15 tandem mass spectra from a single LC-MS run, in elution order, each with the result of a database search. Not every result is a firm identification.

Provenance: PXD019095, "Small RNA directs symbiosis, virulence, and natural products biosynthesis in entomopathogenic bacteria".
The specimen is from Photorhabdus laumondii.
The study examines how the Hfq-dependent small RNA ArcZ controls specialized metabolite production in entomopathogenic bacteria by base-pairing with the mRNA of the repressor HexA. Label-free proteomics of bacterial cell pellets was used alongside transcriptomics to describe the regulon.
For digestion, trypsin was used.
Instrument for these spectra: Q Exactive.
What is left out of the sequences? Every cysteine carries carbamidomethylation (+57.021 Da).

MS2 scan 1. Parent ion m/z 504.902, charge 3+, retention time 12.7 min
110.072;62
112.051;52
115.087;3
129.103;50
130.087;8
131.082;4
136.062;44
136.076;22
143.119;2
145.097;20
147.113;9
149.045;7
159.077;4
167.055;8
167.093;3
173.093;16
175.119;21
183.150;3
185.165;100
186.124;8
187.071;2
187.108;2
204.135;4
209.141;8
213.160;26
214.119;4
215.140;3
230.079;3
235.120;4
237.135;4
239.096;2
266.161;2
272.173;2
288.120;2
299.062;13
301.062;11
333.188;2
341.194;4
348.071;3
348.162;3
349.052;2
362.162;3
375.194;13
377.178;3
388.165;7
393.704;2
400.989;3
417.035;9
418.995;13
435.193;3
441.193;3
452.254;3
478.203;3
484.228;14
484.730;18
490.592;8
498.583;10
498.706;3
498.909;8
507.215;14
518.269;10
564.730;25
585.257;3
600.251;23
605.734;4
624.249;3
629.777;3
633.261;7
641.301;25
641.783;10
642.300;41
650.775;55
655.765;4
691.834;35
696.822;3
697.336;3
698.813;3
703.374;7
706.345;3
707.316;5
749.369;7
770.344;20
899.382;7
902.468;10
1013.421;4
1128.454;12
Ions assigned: no ion series assigned
Match: none found

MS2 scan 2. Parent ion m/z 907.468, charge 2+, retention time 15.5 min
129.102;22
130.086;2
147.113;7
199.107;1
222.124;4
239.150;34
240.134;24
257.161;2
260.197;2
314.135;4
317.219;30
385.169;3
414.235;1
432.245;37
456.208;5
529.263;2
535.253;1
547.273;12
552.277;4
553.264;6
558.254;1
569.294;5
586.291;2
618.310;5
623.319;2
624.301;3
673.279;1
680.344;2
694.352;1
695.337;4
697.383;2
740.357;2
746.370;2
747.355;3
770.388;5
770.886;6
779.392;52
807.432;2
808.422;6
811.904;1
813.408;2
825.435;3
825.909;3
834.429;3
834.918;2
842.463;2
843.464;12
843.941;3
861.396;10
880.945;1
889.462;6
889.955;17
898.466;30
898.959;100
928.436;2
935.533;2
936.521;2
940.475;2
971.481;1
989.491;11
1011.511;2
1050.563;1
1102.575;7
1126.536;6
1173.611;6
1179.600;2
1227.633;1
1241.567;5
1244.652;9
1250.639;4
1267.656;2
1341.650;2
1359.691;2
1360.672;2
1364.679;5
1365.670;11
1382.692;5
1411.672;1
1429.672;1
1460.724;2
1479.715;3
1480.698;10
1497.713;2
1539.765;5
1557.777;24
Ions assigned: no ion series assigned
Match: no peptide assigned

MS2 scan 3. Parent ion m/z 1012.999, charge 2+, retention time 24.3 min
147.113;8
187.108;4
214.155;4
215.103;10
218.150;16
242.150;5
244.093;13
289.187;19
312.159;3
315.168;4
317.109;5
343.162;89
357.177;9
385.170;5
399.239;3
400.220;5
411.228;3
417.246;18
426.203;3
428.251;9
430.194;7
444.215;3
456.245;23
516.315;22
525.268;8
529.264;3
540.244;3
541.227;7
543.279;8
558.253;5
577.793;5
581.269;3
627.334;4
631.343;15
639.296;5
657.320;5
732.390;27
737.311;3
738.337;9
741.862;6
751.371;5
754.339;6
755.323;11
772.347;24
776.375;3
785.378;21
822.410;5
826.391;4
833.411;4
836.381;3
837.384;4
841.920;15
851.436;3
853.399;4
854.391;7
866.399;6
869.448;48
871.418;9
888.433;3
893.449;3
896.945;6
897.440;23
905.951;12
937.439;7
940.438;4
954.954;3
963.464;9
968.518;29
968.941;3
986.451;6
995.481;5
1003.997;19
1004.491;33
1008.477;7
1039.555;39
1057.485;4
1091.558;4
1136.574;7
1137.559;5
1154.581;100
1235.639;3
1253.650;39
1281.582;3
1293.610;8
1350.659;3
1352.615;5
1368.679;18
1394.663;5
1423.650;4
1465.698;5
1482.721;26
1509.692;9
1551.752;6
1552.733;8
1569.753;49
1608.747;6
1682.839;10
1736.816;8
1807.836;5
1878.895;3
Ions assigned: no ion series assigned
Match: no reliable match
Seems to contain ions of: VDQLSNDVNAVHTDVQAAK (2+), giving 147.11 (y_1) | 215.10 (b_2) | 218.15 (y_2) | 289.19 (y_3) | 343.16 (b_3) | 417.25 (y_4) | 456.25 (b_4) | 516.32 (y_5) | 543.28 (b_5) | 631.34 (y_6) | 657.32 (b_6) | 732.39 (y_7) | 772.35 (b_7) | 869.45 (y_8) | 871.42 (b_8) | 968.52 (y_9) | 1039.56 (y_10)

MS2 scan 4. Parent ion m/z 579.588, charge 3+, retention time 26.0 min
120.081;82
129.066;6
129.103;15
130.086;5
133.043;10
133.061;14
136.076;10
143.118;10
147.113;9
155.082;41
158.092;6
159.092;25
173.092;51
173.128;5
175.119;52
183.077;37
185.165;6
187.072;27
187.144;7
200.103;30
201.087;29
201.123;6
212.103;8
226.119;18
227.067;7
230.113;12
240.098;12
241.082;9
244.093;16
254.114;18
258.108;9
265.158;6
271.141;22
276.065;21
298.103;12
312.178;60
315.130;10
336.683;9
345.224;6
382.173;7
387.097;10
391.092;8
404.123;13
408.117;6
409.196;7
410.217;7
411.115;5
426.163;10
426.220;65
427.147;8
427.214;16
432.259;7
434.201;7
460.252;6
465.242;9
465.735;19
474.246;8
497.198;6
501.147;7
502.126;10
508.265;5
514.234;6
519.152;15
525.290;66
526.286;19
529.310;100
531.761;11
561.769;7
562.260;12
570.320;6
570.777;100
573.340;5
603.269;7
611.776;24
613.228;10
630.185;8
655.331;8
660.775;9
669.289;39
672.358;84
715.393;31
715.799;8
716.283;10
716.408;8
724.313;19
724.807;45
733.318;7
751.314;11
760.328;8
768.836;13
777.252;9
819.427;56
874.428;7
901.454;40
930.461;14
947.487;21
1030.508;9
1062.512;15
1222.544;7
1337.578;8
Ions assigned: no ion series assigned
Match: no peptide assigned

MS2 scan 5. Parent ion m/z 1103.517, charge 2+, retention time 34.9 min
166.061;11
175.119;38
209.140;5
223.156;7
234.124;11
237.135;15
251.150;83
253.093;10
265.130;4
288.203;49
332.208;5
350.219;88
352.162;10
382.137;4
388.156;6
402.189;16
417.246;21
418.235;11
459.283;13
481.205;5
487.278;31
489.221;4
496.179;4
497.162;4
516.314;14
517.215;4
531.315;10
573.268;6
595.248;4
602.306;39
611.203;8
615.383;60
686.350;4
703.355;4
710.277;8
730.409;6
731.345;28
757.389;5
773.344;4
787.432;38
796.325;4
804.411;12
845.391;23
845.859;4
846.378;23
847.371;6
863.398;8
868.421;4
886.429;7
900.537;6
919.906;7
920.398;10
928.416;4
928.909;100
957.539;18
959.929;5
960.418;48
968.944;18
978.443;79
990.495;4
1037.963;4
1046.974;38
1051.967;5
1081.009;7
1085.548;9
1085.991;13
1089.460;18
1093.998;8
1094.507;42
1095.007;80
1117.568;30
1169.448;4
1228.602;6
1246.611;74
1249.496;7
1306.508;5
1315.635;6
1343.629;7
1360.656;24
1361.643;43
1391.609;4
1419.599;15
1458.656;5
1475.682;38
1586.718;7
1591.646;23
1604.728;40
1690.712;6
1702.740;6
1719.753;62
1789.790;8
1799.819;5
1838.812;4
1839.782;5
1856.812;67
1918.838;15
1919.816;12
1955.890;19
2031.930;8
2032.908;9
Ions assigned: 175.12 (y_1) | 288.20 (y_2) | 417.25 (y_3) | 516.31 (y_4) | 615.38 (y_5) | 730.41 (y_6) | 787.43 (y_7) | 957.54 (y_9) | 1117.57 (y_10) | 1246.61 (y_11) | 1360.66 (y_12) | 928.42 (y_16(2+)) | 251.15 (b_2) | 350.22 (b_3) | 487.28 (b_4) | 602.31 (b_5) | 731.35 (b_6) | 845.39 (b_7) | 1228.60 (y_11-H2O) | 1343.63 (y_12-NH3) | 1586.72 (y_14-NH3) | 1838.81 (y_16-NH3) | 919.91 (y_16-NH3(2+)) | 968.94 (y_17-H2O(2+)) | 1037.96 (y_18-NH3(2+)) | 332.21 (b_3-H2O) | 223.16 (a_2) | 459.28 (a_4) | 703.36 (a_6) | 1094.51 (precursor-NH3(2+)) | 209.14 (internal HV-CO) | 237.14 (internal HV) | 253.09 (internal HD) | 352.16 (internal VHD) | 382.14 (internal HDE) | 481.21 (internal VHDE) | 489.22 (internal HVHD) | 496.18 (internal HDEN) | 920.40 (y_16-NH3(2+)+i) | 928.91 (y_16(2+)+i) | 1095.01 (precursor-NH3(2+)+i) | 1361.64 (y_12+i)
Match: LHVHDENNECGIGDVVEIR at M+1
Est. probability: 0.90
Bonds covered: 16 of 18

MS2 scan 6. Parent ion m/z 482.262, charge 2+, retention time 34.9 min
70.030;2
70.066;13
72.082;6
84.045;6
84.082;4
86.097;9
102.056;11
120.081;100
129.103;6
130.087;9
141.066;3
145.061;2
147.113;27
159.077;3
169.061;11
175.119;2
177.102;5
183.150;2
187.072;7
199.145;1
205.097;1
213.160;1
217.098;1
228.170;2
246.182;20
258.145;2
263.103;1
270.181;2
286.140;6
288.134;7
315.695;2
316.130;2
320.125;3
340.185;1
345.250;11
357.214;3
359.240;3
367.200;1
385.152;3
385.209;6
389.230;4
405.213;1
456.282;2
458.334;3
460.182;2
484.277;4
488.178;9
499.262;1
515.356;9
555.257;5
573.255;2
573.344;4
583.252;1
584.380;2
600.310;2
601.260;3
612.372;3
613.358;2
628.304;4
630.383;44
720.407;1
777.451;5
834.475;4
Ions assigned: 147.11 (y_1) | 246.18 (y_2) | 777.45 (y_7) | 389.23 (y_7(2+)) | 834.48 (y_8) | 187.07 (b_2) | 129.10 (y_1-H2O) | 130.09 (y_1-NH3) | 228.17 (y_2-H2O) | 169.06 (b_2-H2O) | 102.06 (a_1) | 159.08 (a_2) | 258.15 (internal GSL) | 72.08 (imm. V) | 84.05 (imm. E-H2O) | 84.08 (imm. K-NH3) | 86.10 (imm. L/I)
Match: EGSLMISVK
Est. probability: 0.75
Apparently also in the isolation window: VRENEPFDVALR (3+), giving 175.12 (y_1) | 359.24 (y_3) | 499.26 (b_4) | 573.34 (y_5) | 628.30 (b_5) | 720.41 (y_6)

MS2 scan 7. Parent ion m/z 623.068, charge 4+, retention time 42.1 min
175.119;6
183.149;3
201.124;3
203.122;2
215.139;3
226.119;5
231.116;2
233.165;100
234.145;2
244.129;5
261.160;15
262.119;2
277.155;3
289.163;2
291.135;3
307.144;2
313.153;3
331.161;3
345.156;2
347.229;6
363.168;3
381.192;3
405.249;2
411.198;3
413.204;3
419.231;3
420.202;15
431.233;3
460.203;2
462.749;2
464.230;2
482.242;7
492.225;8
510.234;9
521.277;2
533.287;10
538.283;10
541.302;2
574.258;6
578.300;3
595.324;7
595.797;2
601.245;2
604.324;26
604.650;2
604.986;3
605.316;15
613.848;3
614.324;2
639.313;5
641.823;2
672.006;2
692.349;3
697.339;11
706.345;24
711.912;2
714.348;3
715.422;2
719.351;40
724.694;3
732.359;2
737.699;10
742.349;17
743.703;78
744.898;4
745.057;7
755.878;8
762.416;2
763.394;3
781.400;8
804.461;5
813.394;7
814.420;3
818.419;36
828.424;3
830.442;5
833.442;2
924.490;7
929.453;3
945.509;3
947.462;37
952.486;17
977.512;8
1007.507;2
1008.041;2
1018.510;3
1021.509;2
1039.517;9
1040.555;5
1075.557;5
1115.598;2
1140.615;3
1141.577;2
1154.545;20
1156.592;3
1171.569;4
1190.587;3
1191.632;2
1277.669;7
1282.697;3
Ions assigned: no ion series assigned
Match: unidentified

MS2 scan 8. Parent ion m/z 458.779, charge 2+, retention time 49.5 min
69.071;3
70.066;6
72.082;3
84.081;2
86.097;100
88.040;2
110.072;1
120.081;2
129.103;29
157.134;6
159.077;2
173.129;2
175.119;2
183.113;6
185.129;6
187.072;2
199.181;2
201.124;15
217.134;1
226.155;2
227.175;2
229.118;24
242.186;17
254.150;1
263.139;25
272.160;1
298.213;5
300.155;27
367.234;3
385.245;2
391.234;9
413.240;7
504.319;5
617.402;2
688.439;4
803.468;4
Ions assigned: 504.32 (y_4) | 617.40 (y_5) | 688.44 (y_6) | 229.12 (b_2) | 300.16 (b_3) | 413.24 (b_4) | 129.10 (y_1-H2O) | 242.19 (y_2-H2O) | 88.04 (a_1) | 201.12 (a_2) | 272.16 (a_3) | 385.25 (a_4) | 157.13 (internal IA-CO) | 185.13 (internal IA) | 199.18 (internal LI-CO) | 227.18 (internal LI) | 298.21 (internal IAL) | 84.08 (imm. K-NH3) | 86.10 (imm. L/I)
Match: DIALMLIK
Est. probability: 0.55

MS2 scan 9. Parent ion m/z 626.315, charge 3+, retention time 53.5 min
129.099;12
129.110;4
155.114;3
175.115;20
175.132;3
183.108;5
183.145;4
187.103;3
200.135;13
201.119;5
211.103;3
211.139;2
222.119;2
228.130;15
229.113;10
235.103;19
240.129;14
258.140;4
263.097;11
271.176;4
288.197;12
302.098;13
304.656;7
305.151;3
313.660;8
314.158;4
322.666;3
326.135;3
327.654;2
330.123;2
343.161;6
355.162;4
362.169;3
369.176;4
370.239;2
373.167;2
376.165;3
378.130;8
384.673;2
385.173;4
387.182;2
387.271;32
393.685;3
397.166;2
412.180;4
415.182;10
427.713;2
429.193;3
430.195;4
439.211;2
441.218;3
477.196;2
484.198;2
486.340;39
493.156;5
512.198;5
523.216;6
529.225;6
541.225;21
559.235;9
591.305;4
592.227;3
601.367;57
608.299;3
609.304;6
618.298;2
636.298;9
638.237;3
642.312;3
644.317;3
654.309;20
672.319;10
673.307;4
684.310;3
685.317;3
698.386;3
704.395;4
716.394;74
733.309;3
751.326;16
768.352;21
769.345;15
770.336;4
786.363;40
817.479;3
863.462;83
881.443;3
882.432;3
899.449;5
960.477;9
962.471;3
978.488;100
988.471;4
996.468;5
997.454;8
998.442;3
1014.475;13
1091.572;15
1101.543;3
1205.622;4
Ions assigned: no ion series assigned
Match: not identified

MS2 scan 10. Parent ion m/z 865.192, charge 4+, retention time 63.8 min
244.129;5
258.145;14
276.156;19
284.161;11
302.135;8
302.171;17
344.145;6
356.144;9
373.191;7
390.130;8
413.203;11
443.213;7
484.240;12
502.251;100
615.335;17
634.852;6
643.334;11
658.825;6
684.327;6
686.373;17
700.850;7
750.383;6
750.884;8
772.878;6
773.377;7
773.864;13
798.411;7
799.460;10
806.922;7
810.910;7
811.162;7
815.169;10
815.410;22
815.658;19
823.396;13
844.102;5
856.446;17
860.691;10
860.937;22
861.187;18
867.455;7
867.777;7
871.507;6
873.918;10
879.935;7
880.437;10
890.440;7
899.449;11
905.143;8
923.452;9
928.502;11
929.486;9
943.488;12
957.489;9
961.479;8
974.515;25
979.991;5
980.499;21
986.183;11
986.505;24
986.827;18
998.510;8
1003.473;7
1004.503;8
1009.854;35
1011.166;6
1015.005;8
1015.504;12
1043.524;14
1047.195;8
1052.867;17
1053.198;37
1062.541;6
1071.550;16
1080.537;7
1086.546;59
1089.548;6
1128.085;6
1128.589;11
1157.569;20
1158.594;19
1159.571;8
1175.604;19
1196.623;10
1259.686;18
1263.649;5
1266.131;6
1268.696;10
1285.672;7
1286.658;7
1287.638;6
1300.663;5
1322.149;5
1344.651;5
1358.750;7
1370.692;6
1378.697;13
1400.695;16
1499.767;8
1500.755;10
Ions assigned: no ion series assigned
Match: unidentified

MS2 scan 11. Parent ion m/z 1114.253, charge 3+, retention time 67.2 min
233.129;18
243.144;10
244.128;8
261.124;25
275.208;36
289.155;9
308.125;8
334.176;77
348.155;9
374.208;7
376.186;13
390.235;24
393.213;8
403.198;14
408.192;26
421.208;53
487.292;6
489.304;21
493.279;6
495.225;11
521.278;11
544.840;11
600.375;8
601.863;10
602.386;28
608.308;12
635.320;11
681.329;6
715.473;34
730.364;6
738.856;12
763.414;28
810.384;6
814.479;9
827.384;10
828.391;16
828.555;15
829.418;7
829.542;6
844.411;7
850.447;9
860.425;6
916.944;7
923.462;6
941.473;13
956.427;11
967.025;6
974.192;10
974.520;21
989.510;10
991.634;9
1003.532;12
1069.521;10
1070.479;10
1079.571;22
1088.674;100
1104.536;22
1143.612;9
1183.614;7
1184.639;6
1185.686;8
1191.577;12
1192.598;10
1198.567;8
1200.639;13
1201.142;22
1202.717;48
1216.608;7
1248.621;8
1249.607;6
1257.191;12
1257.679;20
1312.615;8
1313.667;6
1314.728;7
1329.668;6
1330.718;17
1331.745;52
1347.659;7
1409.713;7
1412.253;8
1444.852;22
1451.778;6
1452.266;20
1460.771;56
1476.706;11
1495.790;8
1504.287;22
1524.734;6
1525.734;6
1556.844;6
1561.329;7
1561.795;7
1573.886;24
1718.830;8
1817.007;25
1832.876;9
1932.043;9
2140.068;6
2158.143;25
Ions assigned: no ion series assigned
Match: none found

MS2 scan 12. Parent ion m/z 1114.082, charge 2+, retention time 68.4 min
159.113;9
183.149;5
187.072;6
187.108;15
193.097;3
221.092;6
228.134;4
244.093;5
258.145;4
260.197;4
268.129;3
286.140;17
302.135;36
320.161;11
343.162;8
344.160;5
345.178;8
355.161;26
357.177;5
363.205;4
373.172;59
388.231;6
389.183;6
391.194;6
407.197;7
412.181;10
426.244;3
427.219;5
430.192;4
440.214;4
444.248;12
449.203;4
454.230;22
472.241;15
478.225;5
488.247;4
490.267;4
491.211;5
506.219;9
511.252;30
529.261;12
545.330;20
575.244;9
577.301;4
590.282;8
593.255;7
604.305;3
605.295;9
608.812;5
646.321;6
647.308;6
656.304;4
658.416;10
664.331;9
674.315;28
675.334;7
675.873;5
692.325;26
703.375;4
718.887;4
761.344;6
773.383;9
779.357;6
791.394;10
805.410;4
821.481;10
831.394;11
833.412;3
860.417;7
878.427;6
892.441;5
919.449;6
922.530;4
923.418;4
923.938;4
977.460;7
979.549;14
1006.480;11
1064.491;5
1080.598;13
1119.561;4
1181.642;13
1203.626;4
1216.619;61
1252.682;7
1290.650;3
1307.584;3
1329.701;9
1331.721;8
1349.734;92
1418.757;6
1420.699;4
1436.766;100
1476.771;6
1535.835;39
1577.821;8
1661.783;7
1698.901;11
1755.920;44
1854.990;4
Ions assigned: no ion series assigned
Match: none found

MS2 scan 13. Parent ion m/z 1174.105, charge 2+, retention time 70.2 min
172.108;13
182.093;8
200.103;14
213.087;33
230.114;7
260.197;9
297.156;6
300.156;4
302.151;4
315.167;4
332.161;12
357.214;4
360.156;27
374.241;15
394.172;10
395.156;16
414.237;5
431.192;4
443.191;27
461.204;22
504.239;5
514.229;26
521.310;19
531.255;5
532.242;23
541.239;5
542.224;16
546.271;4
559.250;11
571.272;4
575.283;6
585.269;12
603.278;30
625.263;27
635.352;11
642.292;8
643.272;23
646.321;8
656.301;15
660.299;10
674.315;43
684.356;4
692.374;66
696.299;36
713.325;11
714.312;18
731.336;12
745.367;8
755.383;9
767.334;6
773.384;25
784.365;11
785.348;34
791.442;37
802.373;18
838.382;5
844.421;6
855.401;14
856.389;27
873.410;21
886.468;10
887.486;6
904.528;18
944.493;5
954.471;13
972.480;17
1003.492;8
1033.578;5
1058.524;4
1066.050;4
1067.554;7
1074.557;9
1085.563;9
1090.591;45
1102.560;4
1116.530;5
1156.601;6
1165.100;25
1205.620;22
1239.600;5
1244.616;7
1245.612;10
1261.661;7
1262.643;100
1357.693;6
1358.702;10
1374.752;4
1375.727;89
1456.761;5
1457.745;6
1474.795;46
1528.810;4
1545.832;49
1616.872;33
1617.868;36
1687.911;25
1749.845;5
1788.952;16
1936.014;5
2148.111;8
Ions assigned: no ion series assigned
Match: no reliable match

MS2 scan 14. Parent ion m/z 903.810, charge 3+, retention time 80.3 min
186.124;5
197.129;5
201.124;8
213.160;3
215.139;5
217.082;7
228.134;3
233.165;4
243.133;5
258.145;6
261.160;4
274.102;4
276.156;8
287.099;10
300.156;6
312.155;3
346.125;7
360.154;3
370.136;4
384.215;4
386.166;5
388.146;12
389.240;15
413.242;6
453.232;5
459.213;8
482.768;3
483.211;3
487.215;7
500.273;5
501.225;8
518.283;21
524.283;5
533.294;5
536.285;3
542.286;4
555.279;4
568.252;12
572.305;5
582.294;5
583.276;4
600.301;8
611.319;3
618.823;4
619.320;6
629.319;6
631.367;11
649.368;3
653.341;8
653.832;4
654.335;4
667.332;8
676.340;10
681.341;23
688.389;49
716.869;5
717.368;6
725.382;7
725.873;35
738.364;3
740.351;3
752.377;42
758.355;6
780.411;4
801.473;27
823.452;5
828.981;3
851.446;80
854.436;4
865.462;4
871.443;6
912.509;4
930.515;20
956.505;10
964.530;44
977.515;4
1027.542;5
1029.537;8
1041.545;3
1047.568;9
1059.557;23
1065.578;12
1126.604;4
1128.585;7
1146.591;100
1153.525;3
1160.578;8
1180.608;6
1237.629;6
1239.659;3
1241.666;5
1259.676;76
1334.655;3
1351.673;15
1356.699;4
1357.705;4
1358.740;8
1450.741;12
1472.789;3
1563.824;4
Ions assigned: no ion series assigned
Match: unknown

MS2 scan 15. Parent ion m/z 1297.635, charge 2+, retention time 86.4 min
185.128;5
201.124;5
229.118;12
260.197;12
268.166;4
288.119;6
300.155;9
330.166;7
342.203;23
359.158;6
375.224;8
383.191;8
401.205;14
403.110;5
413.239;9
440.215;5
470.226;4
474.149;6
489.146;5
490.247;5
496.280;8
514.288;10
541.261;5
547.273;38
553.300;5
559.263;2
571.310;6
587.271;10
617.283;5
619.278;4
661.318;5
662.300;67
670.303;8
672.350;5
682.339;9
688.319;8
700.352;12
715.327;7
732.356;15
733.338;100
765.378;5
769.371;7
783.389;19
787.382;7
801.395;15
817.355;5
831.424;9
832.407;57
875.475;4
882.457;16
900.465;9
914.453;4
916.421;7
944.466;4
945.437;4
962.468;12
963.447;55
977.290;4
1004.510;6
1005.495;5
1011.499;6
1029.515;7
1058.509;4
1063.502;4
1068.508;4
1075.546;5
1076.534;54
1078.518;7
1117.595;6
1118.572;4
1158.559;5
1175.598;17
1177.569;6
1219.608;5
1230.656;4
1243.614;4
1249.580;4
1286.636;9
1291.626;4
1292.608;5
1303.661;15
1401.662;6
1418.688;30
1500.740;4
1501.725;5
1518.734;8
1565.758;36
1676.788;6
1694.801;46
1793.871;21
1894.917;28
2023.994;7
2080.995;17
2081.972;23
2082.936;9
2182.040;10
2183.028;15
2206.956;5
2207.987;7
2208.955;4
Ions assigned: no ion series assigned
Match: unidentified